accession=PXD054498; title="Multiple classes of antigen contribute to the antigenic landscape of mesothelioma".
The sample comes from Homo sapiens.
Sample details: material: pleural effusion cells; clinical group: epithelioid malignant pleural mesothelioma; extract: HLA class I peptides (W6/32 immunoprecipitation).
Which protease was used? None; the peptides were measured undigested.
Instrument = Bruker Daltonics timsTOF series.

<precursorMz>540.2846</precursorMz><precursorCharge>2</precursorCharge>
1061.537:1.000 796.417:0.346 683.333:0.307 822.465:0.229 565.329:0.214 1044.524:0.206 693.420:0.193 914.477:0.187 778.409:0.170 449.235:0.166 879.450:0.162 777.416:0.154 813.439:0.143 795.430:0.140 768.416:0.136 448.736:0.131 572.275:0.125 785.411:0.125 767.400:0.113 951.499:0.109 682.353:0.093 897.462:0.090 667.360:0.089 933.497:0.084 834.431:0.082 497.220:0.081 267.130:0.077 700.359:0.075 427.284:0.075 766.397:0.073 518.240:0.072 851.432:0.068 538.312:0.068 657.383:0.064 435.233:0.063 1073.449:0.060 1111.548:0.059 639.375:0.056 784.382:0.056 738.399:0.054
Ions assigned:
b7-NH3: 796.42
b6-NH3: 683.33
y7: 822.47
y5: 565.33
y6: 693.42
b8: 914.48
b8-NH3++: 449.24
b7: 813.44
b7-H2O: 795.43
b8-H2O++: 448.74
b5: 572.28
y8: 951.50
b6-H2O: 682.35
b8-NH3: 897.46
y8-H2O: 933.50
b4-H2O: 497.22
y2: 267.13
b6: 700.36
Peptide candidates:
* QEEKGKITF, probability 99%
Elemental formula: C48H78N12O16 | Theoretical neutral mass: 1078.5659 Da | Bond coverage: 8 of 8 | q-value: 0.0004 | Organism: Homo sapiens | Order not shown by the fragments: none